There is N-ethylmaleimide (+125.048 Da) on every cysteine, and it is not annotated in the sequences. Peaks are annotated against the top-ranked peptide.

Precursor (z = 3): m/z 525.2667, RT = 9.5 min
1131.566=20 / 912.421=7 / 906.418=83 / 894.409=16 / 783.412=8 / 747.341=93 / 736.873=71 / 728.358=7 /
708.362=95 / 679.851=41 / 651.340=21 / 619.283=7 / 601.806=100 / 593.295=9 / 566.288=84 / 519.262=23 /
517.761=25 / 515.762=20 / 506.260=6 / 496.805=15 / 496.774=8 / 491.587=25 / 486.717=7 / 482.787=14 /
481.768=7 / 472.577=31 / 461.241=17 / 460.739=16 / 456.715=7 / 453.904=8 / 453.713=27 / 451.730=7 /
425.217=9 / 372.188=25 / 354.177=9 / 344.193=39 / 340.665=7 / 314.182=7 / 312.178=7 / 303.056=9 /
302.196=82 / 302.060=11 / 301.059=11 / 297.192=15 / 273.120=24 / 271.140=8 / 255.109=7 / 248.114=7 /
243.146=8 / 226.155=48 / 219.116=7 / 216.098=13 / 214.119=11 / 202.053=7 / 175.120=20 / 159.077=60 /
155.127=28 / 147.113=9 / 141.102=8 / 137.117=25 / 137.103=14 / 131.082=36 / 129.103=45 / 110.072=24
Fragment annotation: 110.072 [imm H], 131.082 [a2], 159.077 [b2], 175.120 [y1], 214.119 [internal GGV], 216.098 [b3], 226.155 [internal PK], 255.109 [b4-H2O], 271.140 [internal GGGV], 273.120 [b4], 297.192 [internal APK], 312.178 [y2], 340.665 [y6 2+], 344.193 [a5], 354.177 [b5-H2O], 372.188 [b5], 425.217 [b6-H2O], 453.713 [y8 2+], 472.577 [y14 3+], 491.587 [y15 3+], 506.260 [y4], 517.761 [y9 2+], 519.262 [p-H2O 3+], 566.288 [y10 2+], 593.295 [y5], 601.806 [y11 2+], 651.340 [y12 2+], 679.851 [y13 2+], 708.362 [y14 2+], 728.358 [y15-NH3 2+], 736.873 [y15 2+], 906.418 [y8], 1131.566 [y10]
Ranking:
* TGGGVAPKPESSGHHR (confidence 99%)
PTMs: none; Mass error: +1.6 ppm; Share of listed intensity explained: 66%; Cleavages seen: 13 of 15; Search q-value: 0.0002; Observed mass: 1572.778 Da; Residues the ladder does not order: P9-E10, G13-H14

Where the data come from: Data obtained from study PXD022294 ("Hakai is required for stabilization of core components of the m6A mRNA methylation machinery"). The origin of the sample is Drosophila melanogaster. The sample: strain: S2R+; material: cells; silac mix: Hakai knockdown (heavy) vs lacZ control knockdown (light), forward. Peptides were generated by digestion with trypsin. The spectra come from Q Exactive Plus, and fragmentation was by HCD.